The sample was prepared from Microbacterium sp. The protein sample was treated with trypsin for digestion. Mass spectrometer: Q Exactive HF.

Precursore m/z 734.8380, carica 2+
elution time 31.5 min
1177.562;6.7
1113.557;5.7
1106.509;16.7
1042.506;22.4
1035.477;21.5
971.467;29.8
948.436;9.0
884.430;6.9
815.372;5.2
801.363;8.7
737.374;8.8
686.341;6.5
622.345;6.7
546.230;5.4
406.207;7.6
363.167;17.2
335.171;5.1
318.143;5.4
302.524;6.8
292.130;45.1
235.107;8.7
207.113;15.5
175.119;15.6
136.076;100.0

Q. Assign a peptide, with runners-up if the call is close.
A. GAYAASFDM(ox)GGLHR, probability 0.99

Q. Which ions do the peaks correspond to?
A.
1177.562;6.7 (none)
1113.557;5.7 (none)
1106.509;16.7 (y10)
1042.506;22.4 (y10-CH4SO)
1035.477;21.5 (y9)
971.467;29.8 (y9-CH4SO)
948.436;9.0 (y8)
884.430;6.9 (none)
815.372;5.2 (none)
801.363;8.7 (y7)
737.374;8.8 (y7-CH4SO)
686.341;6.5 (y6)
622.345;6.7 (y6-CH4SO)
546.230;5.4 (none)
406.207;7.6 (none)
363.167;17.2 (b4)
335.171;5.1 (a4)
318.143;5.4 (none)
302.524;6.8 (none)
292.130;45.1 (b3)
235.107;8.7 (internal-AY)
207.113;15.5 (internal-AY-CO)
175.119;15.6 (y1)
136.076;100.0 (immonium Y)

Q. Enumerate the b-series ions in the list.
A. b3 and b4.

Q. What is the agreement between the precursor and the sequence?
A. A theoretical m/z of 734.8355 puts the error at +3.4 ppm.

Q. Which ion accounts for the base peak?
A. The signal at m/z 136.076 corresponds to immonium Y, namely the immonium ion of tyrosine.